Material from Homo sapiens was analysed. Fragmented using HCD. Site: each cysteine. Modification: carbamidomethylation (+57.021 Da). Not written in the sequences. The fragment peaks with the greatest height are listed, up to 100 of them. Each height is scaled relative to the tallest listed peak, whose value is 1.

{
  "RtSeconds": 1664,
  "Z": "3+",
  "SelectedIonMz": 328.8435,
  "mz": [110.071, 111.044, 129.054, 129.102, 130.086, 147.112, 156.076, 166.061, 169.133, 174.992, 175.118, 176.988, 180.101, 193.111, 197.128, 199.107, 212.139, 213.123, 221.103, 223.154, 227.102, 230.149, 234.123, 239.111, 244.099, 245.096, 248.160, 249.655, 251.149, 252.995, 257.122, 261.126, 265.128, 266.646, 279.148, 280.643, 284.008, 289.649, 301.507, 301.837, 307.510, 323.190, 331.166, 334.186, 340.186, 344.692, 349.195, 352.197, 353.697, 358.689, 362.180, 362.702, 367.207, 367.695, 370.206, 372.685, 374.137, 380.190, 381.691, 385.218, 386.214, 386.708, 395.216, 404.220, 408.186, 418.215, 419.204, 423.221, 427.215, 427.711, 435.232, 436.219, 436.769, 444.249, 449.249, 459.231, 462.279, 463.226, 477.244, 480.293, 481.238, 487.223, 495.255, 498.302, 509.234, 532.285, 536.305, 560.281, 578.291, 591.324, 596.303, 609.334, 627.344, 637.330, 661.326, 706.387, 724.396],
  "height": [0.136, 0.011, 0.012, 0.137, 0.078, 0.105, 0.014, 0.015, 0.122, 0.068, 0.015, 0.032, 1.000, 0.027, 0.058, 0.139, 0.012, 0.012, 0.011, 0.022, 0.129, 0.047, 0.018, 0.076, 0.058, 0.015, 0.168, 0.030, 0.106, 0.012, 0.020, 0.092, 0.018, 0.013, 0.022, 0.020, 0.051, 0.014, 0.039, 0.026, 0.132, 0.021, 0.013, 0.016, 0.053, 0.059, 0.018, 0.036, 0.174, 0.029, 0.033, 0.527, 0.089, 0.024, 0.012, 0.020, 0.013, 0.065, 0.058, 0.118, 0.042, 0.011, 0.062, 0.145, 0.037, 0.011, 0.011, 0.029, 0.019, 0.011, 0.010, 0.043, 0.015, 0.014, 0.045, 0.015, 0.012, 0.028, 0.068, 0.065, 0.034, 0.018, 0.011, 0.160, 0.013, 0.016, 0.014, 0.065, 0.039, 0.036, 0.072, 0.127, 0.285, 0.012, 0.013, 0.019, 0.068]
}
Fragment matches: 147.112: y1, 248.160: y2, 385.218: y3, 193.111: y3 2+, 498.302: y4, 249.655: y4 2+, 627.344: y5, 724.396: y6, 362.702: y6 2+, 436.219: y7 2+, 261.126: b2, 487.223: b4, 129.102: y1-H2O, 130.086: y1-NH3, 230.149: y2-H2O, 367.207: y3-H2O, 480.293: y4-H2O, 609.334: y5-H2O, 706.387: y6-H2O, 353.697: y6-H2O 2+, 404.220: y7-CH4SO 2+, 427.215: y7-H2O 2+, 197.128: b2-CH4SO, 423.221: b4-CH4SO, 536.305: b5-CH4SO, 307.510: p-CH4SO 3+, 334.186: internal LHT-H2O, 340.186: internal PEL, 352.197: internal LHT, 362.180: internal ELH-H2O, 374.137: internal M(ox)PE, 380.190: internal ELH, 477.244: internal PELH, 481.238: internal ELHT, 578.291: internal PELHT, 110.071: Imm-H
Likeliest peptide: LM(ox)PELHTK
Confidence: confident, 99%
Modified residues: oxidation on M2 | Molecular formula: C43H73N11O13S | Calculated monoisotopic mass: 983.5110 Da | Error: -2.4 ppm | Share of listed intensity explained: 53% | Backbone bonds with an ion: 7 of 7 | Source protein: Zinc finger protein 397 (ZNF397, Q8NF99) | Protein positions: 79-86 | Residues whose order the peaks leave open: none